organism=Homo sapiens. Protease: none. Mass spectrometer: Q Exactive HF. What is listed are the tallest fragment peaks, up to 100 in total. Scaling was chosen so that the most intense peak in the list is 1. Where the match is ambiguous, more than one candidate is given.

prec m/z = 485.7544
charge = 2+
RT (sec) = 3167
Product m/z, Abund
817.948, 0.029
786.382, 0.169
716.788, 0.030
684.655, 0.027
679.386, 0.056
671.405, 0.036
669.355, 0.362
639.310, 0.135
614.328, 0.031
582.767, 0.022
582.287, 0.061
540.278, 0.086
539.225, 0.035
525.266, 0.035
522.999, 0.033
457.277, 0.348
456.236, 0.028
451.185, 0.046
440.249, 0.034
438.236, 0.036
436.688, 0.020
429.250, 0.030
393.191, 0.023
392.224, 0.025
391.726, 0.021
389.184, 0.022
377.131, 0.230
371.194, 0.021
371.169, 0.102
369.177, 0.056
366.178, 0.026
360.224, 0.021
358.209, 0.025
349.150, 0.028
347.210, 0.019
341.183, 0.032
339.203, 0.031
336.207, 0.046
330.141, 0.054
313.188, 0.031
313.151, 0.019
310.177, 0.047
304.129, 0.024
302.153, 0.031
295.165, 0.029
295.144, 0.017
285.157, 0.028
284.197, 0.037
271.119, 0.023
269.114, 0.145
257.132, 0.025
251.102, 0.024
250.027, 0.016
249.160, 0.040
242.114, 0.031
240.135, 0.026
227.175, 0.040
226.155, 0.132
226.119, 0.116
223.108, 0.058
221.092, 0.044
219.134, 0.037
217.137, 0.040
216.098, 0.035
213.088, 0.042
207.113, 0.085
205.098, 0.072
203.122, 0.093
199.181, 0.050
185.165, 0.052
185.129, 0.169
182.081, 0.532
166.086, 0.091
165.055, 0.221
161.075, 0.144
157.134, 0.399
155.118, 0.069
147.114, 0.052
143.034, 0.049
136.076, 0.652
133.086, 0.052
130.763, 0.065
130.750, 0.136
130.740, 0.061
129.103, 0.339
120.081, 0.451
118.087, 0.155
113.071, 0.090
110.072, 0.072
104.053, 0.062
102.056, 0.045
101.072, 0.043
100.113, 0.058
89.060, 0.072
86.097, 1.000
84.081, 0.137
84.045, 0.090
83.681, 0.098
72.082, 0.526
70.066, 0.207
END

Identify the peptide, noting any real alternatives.
ALFGGSQKY
Est. probability: 99%

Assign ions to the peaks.
84.045 -> imm. Q-17; 84.081 -> imm. K-17; 86.097 -> imm. L/I; 101.072 -> imm. Q; 120.081 -> imm. F; 136.076 -> imm. Y; 157.134 -> a2; 182.081 -> y1; 185.129 -> b2; 310.177 -> y2; 330.141 -> int(GGSQ); 349.150 -> int(FGGS); 438.236 -> y3; 525.266 -> y4; 582.287 -> y5; 639.310 -> y6; 786.382 -> y7

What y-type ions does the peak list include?
y1, y2, y3, y4, y5, y6 and y7.

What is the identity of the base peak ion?
m/z 86.097: imm. L/I, the immonium ion of leucine or isoleucine.

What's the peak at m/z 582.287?
m/z 582.287 is identified as y5, representing the last 5 residues (GSQKY), charge 1+.